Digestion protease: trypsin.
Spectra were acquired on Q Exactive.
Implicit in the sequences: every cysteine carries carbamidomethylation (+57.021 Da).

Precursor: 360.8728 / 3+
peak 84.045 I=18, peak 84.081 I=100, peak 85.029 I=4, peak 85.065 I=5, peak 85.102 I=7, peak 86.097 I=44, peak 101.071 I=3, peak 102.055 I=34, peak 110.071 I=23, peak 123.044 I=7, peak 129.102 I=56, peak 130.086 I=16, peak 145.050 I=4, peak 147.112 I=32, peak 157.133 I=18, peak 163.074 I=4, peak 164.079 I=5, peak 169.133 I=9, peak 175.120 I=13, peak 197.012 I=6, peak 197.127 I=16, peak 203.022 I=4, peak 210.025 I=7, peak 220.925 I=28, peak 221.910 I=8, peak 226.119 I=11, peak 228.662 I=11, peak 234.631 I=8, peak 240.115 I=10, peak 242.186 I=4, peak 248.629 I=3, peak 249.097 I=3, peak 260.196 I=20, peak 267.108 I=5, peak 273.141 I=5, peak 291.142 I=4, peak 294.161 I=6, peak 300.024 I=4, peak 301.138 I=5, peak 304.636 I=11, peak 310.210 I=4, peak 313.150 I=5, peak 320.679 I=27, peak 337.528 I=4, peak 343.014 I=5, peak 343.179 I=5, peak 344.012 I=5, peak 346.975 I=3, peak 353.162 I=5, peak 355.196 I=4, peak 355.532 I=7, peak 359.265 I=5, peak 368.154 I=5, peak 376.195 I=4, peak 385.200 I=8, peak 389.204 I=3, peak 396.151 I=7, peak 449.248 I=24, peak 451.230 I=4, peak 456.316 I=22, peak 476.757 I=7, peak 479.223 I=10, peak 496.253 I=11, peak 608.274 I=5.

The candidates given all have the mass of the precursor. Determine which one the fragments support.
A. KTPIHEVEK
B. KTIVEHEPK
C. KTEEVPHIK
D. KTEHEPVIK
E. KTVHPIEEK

Best fit: D
Number of matched b and y ions: 2 for A, 2 for B, 4 for C, 9 for D and 2 for E.

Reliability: very high, 99%
Marked peaks: 84.045 = imm E-H2O | 84.081 = imm K-NH3 | 86.097 = imm L/I | 102.055 = imm E | 110.071 = imm H | 129.102 = y1-H2O | 130.086 = y1-NH3 | 147.112 = y1 | 228.662 = y4(2+) | 240.115 = b4-NH3(2+) | 242.186 = y2-H2O | 248.629 = b4(2+) | 260.196 = y2 | 304.636 = b5-NH3(2+) | 310.210 = internal PVI | 313.150 = b5(2+) | 353.162 = b6-NH3(2+) | 355.196 = precursor-NH3(3+) | 359.265 = y3 | 368.154 = internal TEH | 396.151 = internal EHE | 456.316 = y4 | 476.757 = y8(2+) | 479.223 = b4-NH3 | 496.253 = b4